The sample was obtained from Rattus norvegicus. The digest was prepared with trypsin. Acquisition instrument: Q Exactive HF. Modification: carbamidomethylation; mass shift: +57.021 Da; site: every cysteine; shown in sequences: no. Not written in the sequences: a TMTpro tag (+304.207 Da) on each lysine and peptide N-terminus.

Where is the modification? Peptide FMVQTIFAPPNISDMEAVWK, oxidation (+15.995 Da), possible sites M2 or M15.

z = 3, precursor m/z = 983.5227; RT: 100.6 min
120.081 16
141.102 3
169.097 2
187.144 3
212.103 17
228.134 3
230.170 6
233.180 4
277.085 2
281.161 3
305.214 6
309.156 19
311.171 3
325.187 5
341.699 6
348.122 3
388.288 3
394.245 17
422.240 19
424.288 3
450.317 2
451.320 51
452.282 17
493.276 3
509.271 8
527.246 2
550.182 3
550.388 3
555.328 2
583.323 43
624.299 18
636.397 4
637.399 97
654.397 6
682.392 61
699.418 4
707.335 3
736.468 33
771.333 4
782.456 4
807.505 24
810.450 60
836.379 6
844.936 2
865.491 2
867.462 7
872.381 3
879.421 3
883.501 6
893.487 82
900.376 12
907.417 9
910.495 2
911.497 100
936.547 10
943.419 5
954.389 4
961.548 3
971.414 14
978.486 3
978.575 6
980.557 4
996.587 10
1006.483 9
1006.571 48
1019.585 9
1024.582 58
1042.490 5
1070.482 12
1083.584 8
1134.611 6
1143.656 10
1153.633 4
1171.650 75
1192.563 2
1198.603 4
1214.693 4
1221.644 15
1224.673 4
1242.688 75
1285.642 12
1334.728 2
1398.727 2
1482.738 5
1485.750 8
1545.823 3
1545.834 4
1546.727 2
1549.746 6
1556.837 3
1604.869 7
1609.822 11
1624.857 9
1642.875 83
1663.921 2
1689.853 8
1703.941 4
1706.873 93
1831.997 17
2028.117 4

The modification resides on M15; written in full, FMVQTIFAPPNISDM(ox)EAVWK. The modification must be on M15, not on M2, to fit b5 at 911.497, b7 at 1171.650 and y12 at 1706.873.

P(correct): 99%
Interpreted peaks: {"immonium F": 120.081, "int AP-CO": 141.102, "int AP": 169.097, "int PN": 212.103, "int VQ": 228.134, "int M(ox)E": 277.085, "cleaved tag": 305.214, "int PPN": 309.156, "int PNI": 325.187, "int M(ox)EA": 348.122, "int PPNI": 422.240, "a1": 424.288, "y1": 451.320, "b1": 452.282, "int PPNIS": 509.271, "int PNISD": 527.246, "a2": 555.328, "b2": 583.323, "int PPNISD": 624.299, "y2": 637.399, "a3": 654.397, "b3": 682.392, "y3": 736.468, "a4": 782.456, "y4": 807.505, "b4": 810.450, "y12-H2O^2": 844.936, "a5": 883.501, "b5-H2O": 893.487, "b5": 911.497, "y5": 936.547, "a6": 996.587, "b6-H2O": 1006.571, "y6-CH4SO": 1019.585, "b6": 1024.582, "y6": 1083.584, "y7-CH4SO": 1134.611, "a7": 1143.656, "b7-H2O": 1153.633, "b7": 1171.650, "y7": 1198.603, "a8": 1214.693, "y8-CH4SO": 1221.644, "b8-H2O": 1224.673, "b8": 1242.688, "y8": 1285.642, "y9-CH4SO": 1334.728, "y9": 1398.727, "y11-CH4SO": 1545.823, "y11": 1609.822, "y12-CH4SO": 1642.875, "b12": 1663.921, "y12-NH3": 1689.853, "y12": 1706.873}